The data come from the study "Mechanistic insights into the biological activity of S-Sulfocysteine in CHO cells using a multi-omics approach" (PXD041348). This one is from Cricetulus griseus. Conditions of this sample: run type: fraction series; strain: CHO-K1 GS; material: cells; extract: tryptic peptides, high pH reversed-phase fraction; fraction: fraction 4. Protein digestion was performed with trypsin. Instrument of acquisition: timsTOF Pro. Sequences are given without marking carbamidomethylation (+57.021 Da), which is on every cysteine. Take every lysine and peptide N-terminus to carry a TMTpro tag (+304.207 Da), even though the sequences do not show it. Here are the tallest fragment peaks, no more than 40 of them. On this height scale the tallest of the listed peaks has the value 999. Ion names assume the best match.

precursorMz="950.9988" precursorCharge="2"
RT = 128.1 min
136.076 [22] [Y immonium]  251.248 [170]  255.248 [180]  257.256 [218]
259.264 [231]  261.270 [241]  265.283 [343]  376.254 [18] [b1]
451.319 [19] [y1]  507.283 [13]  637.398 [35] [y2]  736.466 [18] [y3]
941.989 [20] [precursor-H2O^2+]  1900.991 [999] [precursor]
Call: AMGYGSYMVWK, 90%
Modified residues: only the fixed ones
Chemical formula: C76[13C]14H135N15[15N]4O21S2
Bond coverage: 4 of 10
Cleavage: one end was not made by the enzyme
Residues the ladder does not order: M2-M8